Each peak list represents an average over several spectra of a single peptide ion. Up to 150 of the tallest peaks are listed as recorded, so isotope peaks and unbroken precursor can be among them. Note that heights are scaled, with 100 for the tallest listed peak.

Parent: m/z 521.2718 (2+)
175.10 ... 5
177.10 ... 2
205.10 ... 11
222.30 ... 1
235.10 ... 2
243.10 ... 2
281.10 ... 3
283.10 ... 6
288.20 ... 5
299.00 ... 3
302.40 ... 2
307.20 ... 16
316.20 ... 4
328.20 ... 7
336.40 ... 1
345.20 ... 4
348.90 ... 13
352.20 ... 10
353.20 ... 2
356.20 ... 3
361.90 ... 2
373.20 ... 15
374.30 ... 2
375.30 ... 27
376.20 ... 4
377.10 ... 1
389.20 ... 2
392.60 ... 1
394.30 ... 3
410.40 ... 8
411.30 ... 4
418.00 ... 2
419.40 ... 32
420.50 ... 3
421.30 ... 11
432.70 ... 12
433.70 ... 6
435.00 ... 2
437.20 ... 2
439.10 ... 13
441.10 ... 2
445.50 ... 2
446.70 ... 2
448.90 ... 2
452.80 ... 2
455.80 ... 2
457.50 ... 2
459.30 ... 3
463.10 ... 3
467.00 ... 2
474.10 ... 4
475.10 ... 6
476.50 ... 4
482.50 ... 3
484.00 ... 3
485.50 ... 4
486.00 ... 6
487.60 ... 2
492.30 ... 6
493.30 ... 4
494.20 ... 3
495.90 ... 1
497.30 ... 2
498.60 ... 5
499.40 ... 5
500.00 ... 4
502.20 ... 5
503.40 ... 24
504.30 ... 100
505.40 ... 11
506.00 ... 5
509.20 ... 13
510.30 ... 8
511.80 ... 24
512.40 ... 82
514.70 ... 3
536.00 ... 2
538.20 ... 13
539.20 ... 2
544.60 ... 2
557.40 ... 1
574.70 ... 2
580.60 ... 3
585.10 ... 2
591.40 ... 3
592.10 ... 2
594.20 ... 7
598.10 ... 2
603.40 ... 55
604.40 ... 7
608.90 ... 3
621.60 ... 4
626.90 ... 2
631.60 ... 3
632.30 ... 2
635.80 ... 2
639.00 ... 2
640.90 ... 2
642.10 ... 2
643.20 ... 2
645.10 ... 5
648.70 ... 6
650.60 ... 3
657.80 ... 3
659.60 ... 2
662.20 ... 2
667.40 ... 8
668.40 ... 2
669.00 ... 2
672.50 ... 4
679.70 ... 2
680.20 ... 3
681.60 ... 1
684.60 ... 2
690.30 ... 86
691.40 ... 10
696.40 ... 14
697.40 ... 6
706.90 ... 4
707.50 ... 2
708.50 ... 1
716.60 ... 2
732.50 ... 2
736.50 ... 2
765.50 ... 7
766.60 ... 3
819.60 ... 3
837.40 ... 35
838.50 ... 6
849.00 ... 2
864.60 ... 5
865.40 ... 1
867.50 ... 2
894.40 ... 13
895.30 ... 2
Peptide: FGFSVESLR
Estimated confidence: confident
Could also be: none in contention
Calculated monoisotopic mass: 1040.5291 Da; Protein: Exocyst complex component sec15 (sec15, O75006); Location: 386-394; Species: Schizosaccharomyces pombe; Residues the ladder does not order: none
Peaks accounted for: 175.10: y1 | 177.10: a2 | 205.10: b2 | 288.20: y2 | 352.20: b3 | 353.20: b3 isotope | 375.30: y3 | 376.20: y3 isotope | 419.40: y7++ | 421.30: b4-H2O | 439.10: b4 | 504.30: y4 | 505.40: y4 isotope | 512.40: parent-H2O++ | 538.20: b5 | 539.20: b5 isotope | 603.40: y5 | 604.40: y5 isotope | 667.40: b6 | 668.40: b6 isotope | 690.30: y6 | 691.40: y6 isotope | 837.40: y7 | 838.50: y7 isotope | 867.50: b8 | 894.40: y8 | 895.30: y8 isotope

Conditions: Sample: Schizosaccharomyces pombe. Which fragmentation method? CID. Fragment m/z values are accurate only to about 0.5.